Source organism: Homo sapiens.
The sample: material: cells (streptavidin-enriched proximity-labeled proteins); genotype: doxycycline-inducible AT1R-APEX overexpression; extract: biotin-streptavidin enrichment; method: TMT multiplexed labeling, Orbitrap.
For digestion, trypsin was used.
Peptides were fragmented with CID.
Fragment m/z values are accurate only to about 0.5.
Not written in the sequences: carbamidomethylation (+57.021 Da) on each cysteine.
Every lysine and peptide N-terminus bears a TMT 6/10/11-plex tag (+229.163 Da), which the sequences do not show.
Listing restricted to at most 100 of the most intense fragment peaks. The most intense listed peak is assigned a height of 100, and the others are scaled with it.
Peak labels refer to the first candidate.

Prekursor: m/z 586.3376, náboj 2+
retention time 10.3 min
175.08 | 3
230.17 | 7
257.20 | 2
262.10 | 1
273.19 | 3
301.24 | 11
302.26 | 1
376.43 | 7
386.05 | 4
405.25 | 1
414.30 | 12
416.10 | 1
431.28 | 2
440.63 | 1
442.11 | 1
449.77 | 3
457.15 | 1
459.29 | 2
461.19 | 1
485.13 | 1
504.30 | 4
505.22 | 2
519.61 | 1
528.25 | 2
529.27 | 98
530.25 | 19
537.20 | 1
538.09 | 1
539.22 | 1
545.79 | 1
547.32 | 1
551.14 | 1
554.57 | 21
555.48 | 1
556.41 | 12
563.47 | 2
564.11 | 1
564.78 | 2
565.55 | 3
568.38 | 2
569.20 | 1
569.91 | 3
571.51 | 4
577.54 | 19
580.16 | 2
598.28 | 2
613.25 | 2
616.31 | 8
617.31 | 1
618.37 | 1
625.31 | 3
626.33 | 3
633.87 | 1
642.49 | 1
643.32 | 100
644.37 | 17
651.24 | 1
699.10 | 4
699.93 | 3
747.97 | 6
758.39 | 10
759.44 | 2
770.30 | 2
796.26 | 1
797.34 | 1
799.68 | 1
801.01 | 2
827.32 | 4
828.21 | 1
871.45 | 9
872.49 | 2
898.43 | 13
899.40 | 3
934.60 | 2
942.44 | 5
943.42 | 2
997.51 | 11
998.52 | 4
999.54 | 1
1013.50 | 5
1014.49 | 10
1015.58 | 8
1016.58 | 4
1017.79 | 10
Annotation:
643.32  y7
529.27  b3
530.25  b3 M+1
577.54  parent-H2O(2+)
644.37  y7 M+1
898.43  b8
556.41  y6
414.30  b2
301.24  b1
997.51  b9
758.39  y8
871.45  y9
616.31  b4
230.17  y5(2+)
998.52  b9 M+1
827.32  b7
625.31  y7-H2O
899.40  b8 M+1
273.19  a1
175.08  y1
872.49  y9 M+1
759.44  y8 M+1
828.21  b7 M+1
617.31  b4 M+1
ID: AIDSPGGAVR, probability 0.99
Chemical formula: C47[13C]4H87N14[15N]O16; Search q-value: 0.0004; From protein: PH domain leucine-rich repeat-containing protein phosphatase 1 (PHLPP1, O60346); Position in protein: 422-431; Measured neutral mass: 1170.661 Da; Residues the ladder does not order: none